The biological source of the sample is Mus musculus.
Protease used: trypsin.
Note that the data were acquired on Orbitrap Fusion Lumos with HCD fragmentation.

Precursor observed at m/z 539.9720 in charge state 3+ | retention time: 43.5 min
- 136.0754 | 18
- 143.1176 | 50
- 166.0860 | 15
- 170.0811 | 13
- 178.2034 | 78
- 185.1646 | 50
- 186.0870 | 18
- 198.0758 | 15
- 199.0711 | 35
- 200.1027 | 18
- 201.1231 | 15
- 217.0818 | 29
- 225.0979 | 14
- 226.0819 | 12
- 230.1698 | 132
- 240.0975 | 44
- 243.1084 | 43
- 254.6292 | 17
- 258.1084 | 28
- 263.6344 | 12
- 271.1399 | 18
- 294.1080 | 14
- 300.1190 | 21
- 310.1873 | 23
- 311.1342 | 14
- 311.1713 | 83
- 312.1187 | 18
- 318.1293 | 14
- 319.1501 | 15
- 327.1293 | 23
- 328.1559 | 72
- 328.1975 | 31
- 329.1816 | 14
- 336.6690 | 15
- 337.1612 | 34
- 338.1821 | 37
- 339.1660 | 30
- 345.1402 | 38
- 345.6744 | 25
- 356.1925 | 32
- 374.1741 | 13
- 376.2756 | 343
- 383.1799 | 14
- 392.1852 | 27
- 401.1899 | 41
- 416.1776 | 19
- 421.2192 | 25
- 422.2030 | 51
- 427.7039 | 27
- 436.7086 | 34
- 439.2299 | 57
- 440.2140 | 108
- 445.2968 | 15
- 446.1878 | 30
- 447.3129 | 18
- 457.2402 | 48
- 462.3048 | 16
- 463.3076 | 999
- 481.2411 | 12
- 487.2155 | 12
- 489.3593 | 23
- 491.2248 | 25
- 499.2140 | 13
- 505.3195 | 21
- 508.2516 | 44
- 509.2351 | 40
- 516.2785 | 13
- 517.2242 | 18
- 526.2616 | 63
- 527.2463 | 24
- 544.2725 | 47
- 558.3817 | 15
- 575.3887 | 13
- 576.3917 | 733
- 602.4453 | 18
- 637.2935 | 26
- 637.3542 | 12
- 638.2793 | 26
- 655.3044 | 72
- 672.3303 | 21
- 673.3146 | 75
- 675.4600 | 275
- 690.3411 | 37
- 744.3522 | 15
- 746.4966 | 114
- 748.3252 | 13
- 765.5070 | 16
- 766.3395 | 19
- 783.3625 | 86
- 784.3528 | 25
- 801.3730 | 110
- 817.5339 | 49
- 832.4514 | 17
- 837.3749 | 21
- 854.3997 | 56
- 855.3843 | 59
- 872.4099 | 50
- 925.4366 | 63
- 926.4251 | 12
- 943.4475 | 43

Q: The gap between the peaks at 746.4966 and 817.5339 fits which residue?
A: Taking the difference yields 71.0373, in agreement with alanine (A), residue mass 71.0371.

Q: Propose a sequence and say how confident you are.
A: QGGITSEQAAVISK(+229.16)
Conf.: 99%

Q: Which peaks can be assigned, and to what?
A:
ion	m/z
y2+	463.3076
y3+	576.3917
y1+	376.2756
y4+	675.4600
tag ion	230.1698
y5+	746.4966
b8+	801.3730
b5-NH3+	440.2140
b8-H2O+	783.3625
b7+	673.3146
b7-H2O+	655.3044
b6-H2O+	526.2616
b10-H2O+	925.4366
b9-NH3+	855.3843
b5-H2O+	439.2299
b9-H2O+	854.3997
b9+	872.4099
y6+	817.5339
b5+	457.2402
b6+	544.2725
internal EQ-H2O	240.0975
b10+	943.4475
b3+	243.1084
internal SEQ	345.1402
b4-H2O+	338.1821
internal SE-H2O	199.0711
b4+	356.1925
a4+	328.1975
internal TSEQ	446.1878
b4-NH3+	339.1660
internal SE	217.0818
internal EQ	258.1084
b8-NH3+	784.3528
b6-NH3+	527.2463
internal SEQ-H2O	327.1293
internal TSE-H2O	300.1190
internal SEQA	416.1776
b2+	186.0870
internal QA	200.1027
internal QAA	271.1399
y2-H2O+	445.2968
internal IS	201.1231
y3-H2O+	558.3817
b3-H2O+	225.0979
internal TSE	318.1293
internal GGIT	329.1816
a6+	516.2785
b10-NH3+	926.4251
b3-NH3+	226.0819

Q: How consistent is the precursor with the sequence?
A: The m/z should be 539.9718 in theory, so the error is +0.3 ppm.